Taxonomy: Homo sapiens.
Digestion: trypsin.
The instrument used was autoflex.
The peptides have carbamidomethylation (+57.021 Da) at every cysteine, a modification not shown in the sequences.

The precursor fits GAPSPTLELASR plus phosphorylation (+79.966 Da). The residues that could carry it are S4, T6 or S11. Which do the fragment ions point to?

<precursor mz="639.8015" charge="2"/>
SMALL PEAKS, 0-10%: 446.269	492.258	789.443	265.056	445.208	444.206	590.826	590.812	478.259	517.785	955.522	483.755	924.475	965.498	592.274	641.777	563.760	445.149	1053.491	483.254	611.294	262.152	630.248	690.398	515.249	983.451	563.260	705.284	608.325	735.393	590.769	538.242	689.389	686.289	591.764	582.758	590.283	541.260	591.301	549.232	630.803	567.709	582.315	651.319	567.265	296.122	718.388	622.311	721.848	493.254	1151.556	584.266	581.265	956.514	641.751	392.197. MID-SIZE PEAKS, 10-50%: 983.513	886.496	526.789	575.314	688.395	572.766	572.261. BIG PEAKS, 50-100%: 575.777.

With the modification on S4 there is a fit to y7+ at 789.443 and y8+ at 886.496; with it on T6 there is not. When tested against y5+ at 575.314, y6+ at 688.395 and y8+ at 886.496, the placement at S4 holds and the placement at S11 does not. The modification is located at S4, i.e. GAPS(+79.97)PTLELASR.

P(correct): 0.99
Explained peaks: 262.152 [y2+]; 265.056 [PS(+79.97) internal]; 446.269 [y4+]; 478.259 [y9-H3PO4++]; 526.789 [y10-H3PO4++]; 567.265 [y10-NH3++]; 575.314 [y5+]; 575.777 [y10++]; 611.294 [y11++]; 630.803 [parent-H2O++]; 686.289 [b7-H2O+]; 688.395 [y6+]; 705.284 [PS(+79.97)PTLE internal]; 789.443 [y7+]; 886.496 [y8+]; 955.522 [y9-H3PO4+]; 1053.491 [y9+]